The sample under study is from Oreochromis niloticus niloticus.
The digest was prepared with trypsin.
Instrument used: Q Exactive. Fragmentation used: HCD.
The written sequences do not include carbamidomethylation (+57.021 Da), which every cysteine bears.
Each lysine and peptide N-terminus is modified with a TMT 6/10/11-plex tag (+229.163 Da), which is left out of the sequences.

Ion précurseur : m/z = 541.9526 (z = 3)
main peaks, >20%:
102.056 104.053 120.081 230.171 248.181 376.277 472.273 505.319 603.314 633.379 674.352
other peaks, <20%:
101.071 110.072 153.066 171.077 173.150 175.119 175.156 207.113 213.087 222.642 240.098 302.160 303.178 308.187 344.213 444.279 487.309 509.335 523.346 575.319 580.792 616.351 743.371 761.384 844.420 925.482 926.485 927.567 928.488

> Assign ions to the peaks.
Q immonium 101.071, E immonium 102.056, M immonium 104.053, intact tag 230.171, y3-H2O++ 308.187, b1 344.213, y1 376.277, a2 444.279, b2 472.273, y2-H2O 487.309, y2 505.319, a3 575.319, b3 603.314, y3-NH3 616.351, y3 633.379, b4 674.352, b5-H2O 743.371, b5 761.384, b6-H2O 844.420

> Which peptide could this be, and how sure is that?
NQMASTEQEK
Confidence: 99%

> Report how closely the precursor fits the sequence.
The calculated m/z equals 541.9519; accordingly, the error equals +1.2 ppm.

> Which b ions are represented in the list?
b1, b2, b3, b4 and b5.